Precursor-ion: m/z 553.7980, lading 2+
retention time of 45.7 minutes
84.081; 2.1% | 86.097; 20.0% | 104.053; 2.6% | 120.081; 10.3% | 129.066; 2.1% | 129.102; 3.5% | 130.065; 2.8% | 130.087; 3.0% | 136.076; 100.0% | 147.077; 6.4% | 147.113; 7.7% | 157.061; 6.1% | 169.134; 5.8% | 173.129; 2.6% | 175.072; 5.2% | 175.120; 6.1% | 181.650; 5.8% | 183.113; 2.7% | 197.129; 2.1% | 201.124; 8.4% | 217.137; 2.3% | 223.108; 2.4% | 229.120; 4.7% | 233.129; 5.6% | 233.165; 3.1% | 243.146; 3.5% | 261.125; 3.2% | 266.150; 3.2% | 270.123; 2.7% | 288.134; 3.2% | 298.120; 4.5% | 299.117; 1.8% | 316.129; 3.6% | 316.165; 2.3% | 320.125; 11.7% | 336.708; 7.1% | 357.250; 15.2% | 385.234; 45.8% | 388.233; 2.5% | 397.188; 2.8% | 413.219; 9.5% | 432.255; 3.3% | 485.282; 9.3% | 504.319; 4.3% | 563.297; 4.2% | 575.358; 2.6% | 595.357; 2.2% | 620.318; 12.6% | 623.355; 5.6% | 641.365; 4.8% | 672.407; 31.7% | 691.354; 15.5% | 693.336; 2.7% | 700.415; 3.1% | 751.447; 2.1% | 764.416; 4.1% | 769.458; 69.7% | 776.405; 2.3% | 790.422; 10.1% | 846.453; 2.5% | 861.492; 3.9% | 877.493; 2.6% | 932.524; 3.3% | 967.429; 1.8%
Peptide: SSYPPAFPLK, 99%
Error: +0.6 ppm | Intensity explained: 70% | Neutral mass: 1105.581 Da | Residues the ladder does not order: P8-L9
Marked peaks:
ion	m/z
immonium K-NH3	84.081
immonium L/I	86.097
immonium F	120.081
y1-H2O	129.102
y1-NH3	130.087
immonium Y	136.076
a2	147.077
y1	147.113
b2-H2O	157.061
b2	175.072
internal YP-CO	233.129
internal YP	261.125
internal PPA	266.150
internal PAF	316.165
b3-H2O	320.125
y6++	336.708
y3	357.250
y7++	385.234
internal PPAF	413.219
y4	504.319
y5	575.358
internal PPAFPL	623.355
y6	672.407
y7	769.458
y8	932.524

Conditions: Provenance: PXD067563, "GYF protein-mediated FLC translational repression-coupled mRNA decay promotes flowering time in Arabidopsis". Sample species: Arabidopsis thaliana. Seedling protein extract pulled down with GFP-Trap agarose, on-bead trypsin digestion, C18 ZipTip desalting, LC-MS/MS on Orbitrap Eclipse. The protease here was trypsin. Fragmentation: HCD; instrument: Orbitrap Eclipse.